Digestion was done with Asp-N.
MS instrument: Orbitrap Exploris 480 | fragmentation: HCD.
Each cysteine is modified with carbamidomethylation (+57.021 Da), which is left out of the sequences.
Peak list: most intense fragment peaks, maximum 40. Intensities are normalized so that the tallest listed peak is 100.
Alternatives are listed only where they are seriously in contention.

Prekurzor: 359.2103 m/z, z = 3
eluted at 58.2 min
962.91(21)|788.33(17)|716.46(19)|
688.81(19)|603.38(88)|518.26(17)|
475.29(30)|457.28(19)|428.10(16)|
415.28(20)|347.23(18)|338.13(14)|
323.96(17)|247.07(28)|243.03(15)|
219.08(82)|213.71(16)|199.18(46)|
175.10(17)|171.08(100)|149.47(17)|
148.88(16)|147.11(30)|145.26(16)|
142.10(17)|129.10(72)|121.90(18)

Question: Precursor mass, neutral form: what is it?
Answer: 1074.609 Da. Working: subtract the proton mass 1.00728 from the m/z, then multiply by 3.

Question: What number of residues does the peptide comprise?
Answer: The peptide is 9 residues long.

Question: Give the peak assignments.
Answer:
  147.11 y1
  347.23 y3
  475.29 y4
  603.38 y5
  716.46 y6
  415.28 y7++
  247.07 b2
  129.10 y1-H2O
  457.28 y4-H2O
  219.08 a2

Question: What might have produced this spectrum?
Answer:
1) DMLIKQLSK	99%

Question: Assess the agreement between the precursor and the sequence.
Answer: The calculated value is m/z 359.2108, and the resulting error is -1.5 ppm.

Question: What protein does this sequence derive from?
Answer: Citrate synthase (LOC113496076, A0A7E5VS57), residues 457 to 465.